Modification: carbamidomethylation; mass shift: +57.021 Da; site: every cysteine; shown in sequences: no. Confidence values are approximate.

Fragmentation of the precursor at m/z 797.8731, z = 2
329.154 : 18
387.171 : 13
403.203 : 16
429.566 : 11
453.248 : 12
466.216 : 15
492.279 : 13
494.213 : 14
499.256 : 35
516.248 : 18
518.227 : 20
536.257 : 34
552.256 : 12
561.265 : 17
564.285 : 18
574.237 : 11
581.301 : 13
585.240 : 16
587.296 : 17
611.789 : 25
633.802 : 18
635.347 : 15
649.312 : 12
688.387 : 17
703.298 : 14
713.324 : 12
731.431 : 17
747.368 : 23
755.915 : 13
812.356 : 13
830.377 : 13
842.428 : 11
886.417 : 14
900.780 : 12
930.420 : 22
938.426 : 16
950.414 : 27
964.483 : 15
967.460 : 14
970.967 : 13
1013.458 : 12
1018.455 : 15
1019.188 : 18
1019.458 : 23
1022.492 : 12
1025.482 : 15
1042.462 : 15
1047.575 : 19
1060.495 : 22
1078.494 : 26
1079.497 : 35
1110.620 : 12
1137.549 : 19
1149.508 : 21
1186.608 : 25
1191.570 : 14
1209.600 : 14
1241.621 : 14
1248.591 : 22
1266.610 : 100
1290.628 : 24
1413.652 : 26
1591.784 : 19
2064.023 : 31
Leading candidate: EVQGFESATFLGYF
How sure: about even, 60%
Close rivals: none close
Neutral mass: 1593.732 Da
Explained peaks: [(329.154, "y_2"), (499.256, "y_4"), (561.265, "b_5"), (747.368, "y_6"), (830.377, "b_8-H2O"), (1078.494, "b_10-H2O"), (1079.497, "b_10-H2O+i"), (1191.570, "b_11-H2O"), (1209.600, "b_11"), (1248.591, "b_12-H2O"), (1266.610, "b_12")]

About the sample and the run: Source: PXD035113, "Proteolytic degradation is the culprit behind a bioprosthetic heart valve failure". Sample species: Homo sapiens. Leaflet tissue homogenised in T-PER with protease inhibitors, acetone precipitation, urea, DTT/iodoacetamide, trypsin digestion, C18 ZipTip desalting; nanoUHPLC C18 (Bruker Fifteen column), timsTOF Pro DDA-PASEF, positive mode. enzyme=trypsin.